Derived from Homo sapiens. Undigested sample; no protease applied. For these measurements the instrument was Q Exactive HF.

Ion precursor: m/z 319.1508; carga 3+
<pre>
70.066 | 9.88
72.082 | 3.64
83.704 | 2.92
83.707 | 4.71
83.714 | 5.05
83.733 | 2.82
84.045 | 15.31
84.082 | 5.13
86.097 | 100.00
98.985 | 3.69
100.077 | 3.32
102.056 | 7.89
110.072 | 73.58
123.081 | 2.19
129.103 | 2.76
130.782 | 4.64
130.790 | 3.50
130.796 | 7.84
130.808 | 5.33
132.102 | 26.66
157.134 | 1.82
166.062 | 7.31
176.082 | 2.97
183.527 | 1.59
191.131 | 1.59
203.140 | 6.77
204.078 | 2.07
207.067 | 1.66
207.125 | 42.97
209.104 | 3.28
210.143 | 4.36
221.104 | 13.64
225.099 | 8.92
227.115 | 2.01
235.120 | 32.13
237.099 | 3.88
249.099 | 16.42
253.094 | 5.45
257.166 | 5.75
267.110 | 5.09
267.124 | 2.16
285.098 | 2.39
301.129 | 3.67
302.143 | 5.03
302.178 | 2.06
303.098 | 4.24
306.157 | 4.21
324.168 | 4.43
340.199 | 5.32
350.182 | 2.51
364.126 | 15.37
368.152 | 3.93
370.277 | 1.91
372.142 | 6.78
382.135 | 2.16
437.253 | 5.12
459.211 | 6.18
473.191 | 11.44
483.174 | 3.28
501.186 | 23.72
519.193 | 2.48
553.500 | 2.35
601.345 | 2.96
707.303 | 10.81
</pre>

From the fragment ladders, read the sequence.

The precursor m/z of 319.1508 at charge 3+ translates to a neutral mass of 954.431 Da.

The y ions, taken from the C-terminus, build up from water plus a proton (19.018):
y1 132.102: +113.084 = L/I
y2 203.140: +71.038 = A
y3 340.199: +137.059 = H
y4 437.253: +97.054 = P
Subtracting the last y ion from MH+: 518.18 = a gap that this step does not resolve

The b series is read from the N-terminus and starts from a proton (1.007):
b2 267.110: +266.103 = possibly E + H
b3 382.135: +115.025 = D
b4 519.193: +137.058 = H

From these steps alone: [266.103 Da]DHPHAL. Mass does not tell L from I, so L stands for either.

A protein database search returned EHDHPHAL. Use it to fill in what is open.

The gap of 266.103 is EH, calculated 266.102.
Calculated mass 954.431 Da; observed 954.431 Da.

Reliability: very strong, 99%
Explained peaks: 70.066 imm(P), 84.045 imm(E-H2O), 86.097 imm(L/I), 102.056 a1, 110.072 imm(H), 132.102 y1, 203.140 y2, 207.125 HP-CO internal, 209.104 HA internal, 225.099 HD-CO internal, 235.120 HP internal, 249.099 b2-H2O, 253.094 HD internal, 267.110 b2, 306.157 PHA internal, 340.199 y3, 364.126 b3-H2O, 368.152 b6-H2O^2, 382.135 b3, 437.253 y4, 501.186 b4-H2O, 519.193 b4